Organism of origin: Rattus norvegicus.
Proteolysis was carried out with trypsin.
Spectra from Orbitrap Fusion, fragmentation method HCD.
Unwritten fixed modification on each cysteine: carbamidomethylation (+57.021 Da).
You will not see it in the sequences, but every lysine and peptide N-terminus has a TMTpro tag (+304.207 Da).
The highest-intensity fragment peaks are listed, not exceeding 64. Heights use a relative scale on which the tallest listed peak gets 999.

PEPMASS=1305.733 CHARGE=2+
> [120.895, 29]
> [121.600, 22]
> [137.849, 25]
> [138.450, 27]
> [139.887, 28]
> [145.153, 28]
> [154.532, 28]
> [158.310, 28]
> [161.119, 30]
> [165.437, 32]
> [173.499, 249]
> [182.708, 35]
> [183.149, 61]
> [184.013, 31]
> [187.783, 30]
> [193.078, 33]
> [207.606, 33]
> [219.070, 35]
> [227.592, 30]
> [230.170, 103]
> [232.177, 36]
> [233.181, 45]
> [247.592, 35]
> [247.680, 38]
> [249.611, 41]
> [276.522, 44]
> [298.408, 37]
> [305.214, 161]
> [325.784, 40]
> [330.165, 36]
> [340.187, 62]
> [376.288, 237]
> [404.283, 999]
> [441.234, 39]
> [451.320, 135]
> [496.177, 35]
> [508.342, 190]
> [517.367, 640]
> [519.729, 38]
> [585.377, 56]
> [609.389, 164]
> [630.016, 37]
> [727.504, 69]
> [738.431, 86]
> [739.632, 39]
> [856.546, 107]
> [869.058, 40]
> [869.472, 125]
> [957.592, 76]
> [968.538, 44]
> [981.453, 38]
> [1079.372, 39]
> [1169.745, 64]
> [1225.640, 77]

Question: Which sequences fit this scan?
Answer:
#1 VLPLETLVTDAGEVMETGK | 0.99

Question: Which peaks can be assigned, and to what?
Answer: 404.283 (b1); 517.367 (b2); 376.288 (a1); 508.342 (y2); 609.389 (y3); 305.214 (intact tag); 451.320 (y1); 869.472 (y5); 856.546 (b5); 738.431 (y4); 1225.640 (y9); 957.592 (b6); 727.504 (b4); 1169.745 (b8); 340.187 (int(PLE)); 968.538 (y6); 441.234 (int(PLET))